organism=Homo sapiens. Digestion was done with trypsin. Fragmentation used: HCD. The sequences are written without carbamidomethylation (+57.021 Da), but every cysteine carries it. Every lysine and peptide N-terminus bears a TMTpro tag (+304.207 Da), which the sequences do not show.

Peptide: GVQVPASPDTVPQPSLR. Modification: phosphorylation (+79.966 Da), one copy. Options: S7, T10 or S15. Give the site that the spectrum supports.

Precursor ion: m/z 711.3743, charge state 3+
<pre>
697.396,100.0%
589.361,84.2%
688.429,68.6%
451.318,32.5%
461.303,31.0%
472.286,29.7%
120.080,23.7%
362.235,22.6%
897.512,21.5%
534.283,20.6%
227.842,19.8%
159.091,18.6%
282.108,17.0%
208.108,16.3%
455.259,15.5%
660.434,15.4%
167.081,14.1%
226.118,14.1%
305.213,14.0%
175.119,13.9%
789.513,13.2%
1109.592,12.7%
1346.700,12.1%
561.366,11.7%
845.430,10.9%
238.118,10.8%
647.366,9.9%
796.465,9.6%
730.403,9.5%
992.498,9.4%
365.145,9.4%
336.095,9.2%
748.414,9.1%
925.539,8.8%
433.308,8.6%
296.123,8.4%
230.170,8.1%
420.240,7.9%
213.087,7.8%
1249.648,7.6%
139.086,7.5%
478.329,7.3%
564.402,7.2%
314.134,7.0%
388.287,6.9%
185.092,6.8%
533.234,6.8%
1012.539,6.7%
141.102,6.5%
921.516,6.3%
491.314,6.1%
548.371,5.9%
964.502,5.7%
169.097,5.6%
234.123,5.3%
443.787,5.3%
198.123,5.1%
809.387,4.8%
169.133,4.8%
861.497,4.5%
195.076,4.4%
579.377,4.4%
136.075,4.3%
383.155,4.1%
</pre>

The observation of y8+ at 897.512, y9+ at 1012.539 and y10+ at 1109.592 is consistent with S7 and inconsistent with T10. The observation of y4+ at 472.286, y6+ at 697.396 and y8+ at 897.512 is consistent with S7 and inconsistent with S15. GVQVPAS(ph)PDTVPQPSLR, with S7 as the site.

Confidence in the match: 99%
Fragment annotation:
175.119  y1+
472.286  y4+
697.396  y6+
796.465  y7+
897.512  y8+
1012.539  y9+
1109.592  y10+
362.235  b1+
461.303  b2+
589.361  b3+
688.429  b4+
455.259  y4-NH3+
1249.648  y12-H3PO4+
1346.700  y13-H3PO4+
925.539  b7-H3PO4+
433.308  a2+
561.366  a3+
660.434  a4+
141.102  PA-CO internal
167.081  PS-H2O internal
169.097  PA internal
185.092  PS internal
198.123  PQ-CO internal
213.087  PD internal
226.118  PQ internal
296.123  PDT-H2O internal
314.134  PDT internal
336.095  PAS(ph) internal
305.213  whole tag